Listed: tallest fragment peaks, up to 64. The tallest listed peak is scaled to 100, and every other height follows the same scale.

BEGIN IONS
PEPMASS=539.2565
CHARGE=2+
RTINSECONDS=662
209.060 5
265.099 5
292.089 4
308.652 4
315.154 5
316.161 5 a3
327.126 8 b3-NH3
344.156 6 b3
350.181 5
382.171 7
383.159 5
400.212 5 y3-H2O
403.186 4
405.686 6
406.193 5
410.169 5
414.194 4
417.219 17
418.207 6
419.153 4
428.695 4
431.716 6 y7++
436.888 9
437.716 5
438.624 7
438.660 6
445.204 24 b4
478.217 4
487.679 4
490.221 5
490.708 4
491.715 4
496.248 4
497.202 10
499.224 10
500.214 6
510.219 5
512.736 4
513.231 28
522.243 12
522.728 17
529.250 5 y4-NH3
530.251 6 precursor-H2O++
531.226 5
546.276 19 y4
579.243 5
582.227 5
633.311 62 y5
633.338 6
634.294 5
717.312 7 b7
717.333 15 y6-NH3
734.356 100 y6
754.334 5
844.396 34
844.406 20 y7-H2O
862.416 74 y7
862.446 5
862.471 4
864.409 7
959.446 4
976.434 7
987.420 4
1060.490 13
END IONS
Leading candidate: TNQTSQGWR (very high)
Elemental formula: C44H68N16O16
Bond coverage: 5 of 8
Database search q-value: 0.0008
Specificity: one end was not made by the enzyme
Order not fixed by the main ion series: T1-N2, Q6-G7, W8-R9

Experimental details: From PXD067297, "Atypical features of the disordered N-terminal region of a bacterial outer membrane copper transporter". Origin (species): Caulobacter vibrioides NA1000. Sample details: strain: NA1000; medium: PYE. Digestion: trypsin. Run on timsTOF Pro.